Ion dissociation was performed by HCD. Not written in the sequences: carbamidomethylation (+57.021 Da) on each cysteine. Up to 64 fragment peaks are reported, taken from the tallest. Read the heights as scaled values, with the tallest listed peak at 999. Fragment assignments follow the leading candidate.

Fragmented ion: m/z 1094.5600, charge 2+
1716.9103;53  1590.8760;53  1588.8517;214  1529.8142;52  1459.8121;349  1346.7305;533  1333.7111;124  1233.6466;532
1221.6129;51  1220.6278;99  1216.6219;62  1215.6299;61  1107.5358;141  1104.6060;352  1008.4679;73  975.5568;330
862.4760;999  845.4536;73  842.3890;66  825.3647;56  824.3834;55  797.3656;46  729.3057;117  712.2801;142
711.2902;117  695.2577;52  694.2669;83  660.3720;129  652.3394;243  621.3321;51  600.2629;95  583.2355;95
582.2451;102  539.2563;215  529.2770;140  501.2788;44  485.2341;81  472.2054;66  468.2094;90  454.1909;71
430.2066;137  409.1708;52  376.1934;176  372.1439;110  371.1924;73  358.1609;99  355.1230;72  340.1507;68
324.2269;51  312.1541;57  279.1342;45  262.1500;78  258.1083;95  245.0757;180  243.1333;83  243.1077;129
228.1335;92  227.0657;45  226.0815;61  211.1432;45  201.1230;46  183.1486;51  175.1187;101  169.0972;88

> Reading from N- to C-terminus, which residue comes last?
The residue is arginine (R).

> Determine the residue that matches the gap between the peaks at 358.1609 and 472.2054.
A gap of 114.0445 fits asparagine (N), residue mass 114.0429.

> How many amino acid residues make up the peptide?
A total of 18 residues.

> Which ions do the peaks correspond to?
y(1) = 175.1187, internal-LP-CO = 183.1486, internal-LP = 211.1432, b(2)-H2O = 227.0657, internal-LN = 228.1335, internal-NQ = 243.1077, internal-EL = 243.1333, b(2) = 245.0757, internal-QE = 258.1083, y(2) = 262.1500, internal-LPI = 324.2269, b(3)-H2O = 340.1507, b(3) = 358.1609, internal-QEL = 371.1924, y(3) = 376.1934, b(4)-H2O = 454.1909, b(4) = 472.2054, internal-LNQE = 485.2341, y(4) = 539.2563, b(5)-H2O = 582.2451, b(5)-NH3 = 583.2355, b(5) = 600.2629, y(5) = 652.3394, b(6)-H2O = 711.2902, b(6)-NH3 = 712.2801, b(6) = 729.3057, b(7)-H2O = 824.3834, b(7)-NH3 = 825.3647, b(7) = 842.3890, y(7)-NH3 = 845.4536, y(7) = 862.4760, y(8) = 975.5568, y(9) = 1104.6060, y(10)-H2O = 1215.6299, y(10)-NH3 = 1216.6219, y(10) = 1233.6466, y(11) = 1346.7305, y(12) = 1459.8121, y(13) = 1588.8517, y(14) = 1716.9103

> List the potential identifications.
  EDLNQELLEELPILYNSR | 99%

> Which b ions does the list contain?
b2, b3, b4, b5, b6 and b7.

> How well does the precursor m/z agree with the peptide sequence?
The mass error is -0.2 ppm, as the calculated m/z is 1094.5602.